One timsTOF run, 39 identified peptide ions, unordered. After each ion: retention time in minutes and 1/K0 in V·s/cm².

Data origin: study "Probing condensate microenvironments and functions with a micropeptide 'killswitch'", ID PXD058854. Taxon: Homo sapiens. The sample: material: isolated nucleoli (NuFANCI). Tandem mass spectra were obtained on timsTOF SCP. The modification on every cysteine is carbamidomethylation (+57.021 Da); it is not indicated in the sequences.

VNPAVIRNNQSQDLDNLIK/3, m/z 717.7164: 36.0 min, 1/K0 0.899
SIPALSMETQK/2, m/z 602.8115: 30.6 min, 1/K0 0.891
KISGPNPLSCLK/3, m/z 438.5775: 30.3 min, 1/K0 0.720
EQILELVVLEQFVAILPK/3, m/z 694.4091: 64.9 min, 1/K0 0.990
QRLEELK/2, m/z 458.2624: 13.7 min, 1/K0 0.812
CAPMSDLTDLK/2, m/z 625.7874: 33.6 min, 1/K0 0.909
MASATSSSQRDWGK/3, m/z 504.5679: 13.8 min, 1/K0 0.773
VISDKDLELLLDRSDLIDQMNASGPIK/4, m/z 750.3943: 54.4 min, 1/K0 0.965
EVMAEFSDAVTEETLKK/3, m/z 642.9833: 39.1 min, 1/K0 0.886
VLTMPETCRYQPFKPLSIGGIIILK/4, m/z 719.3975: 55.1 min, 1/K0 0.960
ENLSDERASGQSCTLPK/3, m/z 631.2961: 17.7 min, 1/K0 0.845
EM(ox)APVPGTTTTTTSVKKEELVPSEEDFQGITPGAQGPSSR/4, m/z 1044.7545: 37.4 min, 1/K0 1.130
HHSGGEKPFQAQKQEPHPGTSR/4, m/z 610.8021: 11.1 min, 1/K0 0.836
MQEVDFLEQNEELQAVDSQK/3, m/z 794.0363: 42.6 min, 1/K0 0.990
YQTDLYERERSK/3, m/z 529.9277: 14.7 min, 1/K0 0.790
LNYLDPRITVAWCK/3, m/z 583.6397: 43.7 min, 1/K0 0.797
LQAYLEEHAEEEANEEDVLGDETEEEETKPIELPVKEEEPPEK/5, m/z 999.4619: 40.6 min, 1/K0 1.130
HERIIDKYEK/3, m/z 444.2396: 12.4 min, 1/K0 0.736
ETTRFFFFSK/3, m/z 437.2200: 41.4 min, 1/K0 0.765
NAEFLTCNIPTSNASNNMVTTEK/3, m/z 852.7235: 37.8 min, 1/K0 0.969
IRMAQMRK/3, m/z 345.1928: 12.0 min, 1/K0 0.645
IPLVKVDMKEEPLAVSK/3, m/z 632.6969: 37.4 min, 1/K0 0.884
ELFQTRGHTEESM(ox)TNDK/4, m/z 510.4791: 18.6 min, 1/K0 0.787
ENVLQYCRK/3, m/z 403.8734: 17.4 min, 1/K0 0.685
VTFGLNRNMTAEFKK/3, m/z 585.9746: 32.1 min, 1/K0 0.821
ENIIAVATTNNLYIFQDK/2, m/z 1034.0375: 52.9 min, 1/K0 1.230
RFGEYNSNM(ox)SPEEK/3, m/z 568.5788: 14.8 min, 1/K0 0.791
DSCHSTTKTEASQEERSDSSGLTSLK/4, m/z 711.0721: 16.7 min, 1/K0 0.970
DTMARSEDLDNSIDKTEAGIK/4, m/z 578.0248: 28.0 min, 1/K0 0.796
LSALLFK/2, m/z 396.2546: 38.2 min, 1/K0 0.721
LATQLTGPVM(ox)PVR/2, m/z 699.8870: 37.4 min, 1/K0 0.967
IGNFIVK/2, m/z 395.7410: 28.8 min, 1/K0 0.735
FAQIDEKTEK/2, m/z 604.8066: 14.6 min, 1/K0 0.940
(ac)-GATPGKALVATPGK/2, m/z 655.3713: 26.1 min, 1/K0 0.957
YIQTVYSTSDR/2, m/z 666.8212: 21.2 min, 1/K0 0.935
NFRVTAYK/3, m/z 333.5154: 18.2 min, 1/K0 0.688
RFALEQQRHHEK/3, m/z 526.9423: 11.2 min, 1/K0 0.774
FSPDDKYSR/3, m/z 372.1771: 13.6 min, 1/K0 0.685
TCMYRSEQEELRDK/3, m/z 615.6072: 15.6 min, 1/K0 0.864